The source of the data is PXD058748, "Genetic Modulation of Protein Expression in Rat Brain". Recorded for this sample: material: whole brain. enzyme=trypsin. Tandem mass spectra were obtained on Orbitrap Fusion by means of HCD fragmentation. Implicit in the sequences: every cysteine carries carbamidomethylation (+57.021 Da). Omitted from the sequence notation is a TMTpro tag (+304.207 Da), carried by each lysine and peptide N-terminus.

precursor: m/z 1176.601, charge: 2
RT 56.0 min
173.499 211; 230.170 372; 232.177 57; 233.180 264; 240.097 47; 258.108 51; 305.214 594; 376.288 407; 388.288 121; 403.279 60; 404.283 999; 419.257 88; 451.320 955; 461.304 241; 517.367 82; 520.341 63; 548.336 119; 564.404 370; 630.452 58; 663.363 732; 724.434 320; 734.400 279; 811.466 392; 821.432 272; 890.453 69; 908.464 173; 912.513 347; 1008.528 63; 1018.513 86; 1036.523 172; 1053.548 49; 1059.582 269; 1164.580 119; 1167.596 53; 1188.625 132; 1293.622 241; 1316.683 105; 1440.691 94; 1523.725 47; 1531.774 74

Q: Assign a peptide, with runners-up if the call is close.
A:
1) VGSDASSQQEFTSCLK, 99%

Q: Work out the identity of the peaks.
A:
mz,ion
404.283,b1
451.320,y1
663.363,b4
305.214,cleaved tag
376.288,a1
811.466,y4
564.404,y2
912.513,y5
724.434,y3
734.400,b5
821.432,b6
1059.582,y6
461.304,b2
1293.622,b10
908.464,b7
1036.523,b8
1188.625,y7
548.336,b3
1164.580,b9
1316.683,y8
1440.691,b11
1018.513,b8-H2O
1531.774,y10
890.453,b7-H2O
520.341,a3
1008.528,a8
1167.596,p-H2O 2+
258.108,QE internal
1523.725,b12-H2O
240.097,QE-H2O internal